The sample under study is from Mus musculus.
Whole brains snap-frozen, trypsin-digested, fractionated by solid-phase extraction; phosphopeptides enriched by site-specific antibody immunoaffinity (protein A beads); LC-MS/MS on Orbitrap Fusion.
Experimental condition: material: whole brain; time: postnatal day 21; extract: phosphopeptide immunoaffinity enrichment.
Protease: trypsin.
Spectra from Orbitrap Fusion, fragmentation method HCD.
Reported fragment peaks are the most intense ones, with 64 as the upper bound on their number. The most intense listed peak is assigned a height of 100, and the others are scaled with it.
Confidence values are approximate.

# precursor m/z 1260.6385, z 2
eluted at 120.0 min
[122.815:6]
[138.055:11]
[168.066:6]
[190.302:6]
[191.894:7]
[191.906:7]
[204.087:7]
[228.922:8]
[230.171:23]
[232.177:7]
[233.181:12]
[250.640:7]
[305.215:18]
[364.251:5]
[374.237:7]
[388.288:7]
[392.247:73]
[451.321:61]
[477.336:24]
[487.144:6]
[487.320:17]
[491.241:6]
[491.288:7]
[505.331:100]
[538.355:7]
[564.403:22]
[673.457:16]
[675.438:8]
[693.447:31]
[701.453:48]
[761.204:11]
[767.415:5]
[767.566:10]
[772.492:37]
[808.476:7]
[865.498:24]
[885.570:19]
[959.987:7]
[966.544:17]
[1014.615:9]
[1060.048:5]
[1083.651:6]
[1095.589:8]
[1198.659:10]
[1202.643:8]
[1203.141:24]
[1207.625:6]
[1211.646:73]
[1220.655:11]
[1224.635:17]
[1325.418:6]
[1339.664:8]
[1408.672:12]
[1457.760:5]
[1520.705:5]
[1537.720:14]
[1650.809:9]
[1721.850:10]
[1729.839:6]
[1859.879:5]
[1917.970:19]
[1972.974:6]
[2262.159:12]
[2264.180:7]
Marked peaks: 305.22 (intact tag), 364.25 (a1), 392.25 (b1), 451.32 (y1), 477.34 (a2), 487.32 (b2-H2O), 505.33 (b2), 564.40 (y2), 673.46 (a4), 675.44 (y3-H2O), 693.45 (y3), 701.45 (b4), 772.49 (b5), 808.48 (y4), 865.50 (y5), 885.57 (b6), 966.54 (y6), 1014.62 (b7), 1095.59 (y7), 1198.66 (b9-H3PO4), 1211.65 (parent-H3PO4++), 1224.64 (y8), 1339.66 (y9), 1408.67 (y10-H3PO4), 1537.72 (y11-H3PO4), 1650.81 (y12-H3PO4), 1721.85 (y13-H3PO4), 1729.84 (b14-H3PO4), 1917.97 (y15-H3PO4)
Proposed peptide: [TMTpro]-SLPVALES[Phospho]DEETGDELK[TMTpro]
Estimated confidence: 99%
Chemical formula: C93[13C]14H177N20[15N]4O42P
Cleavages seen: 15 of 16
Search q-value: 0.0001
Organism: Mus musculus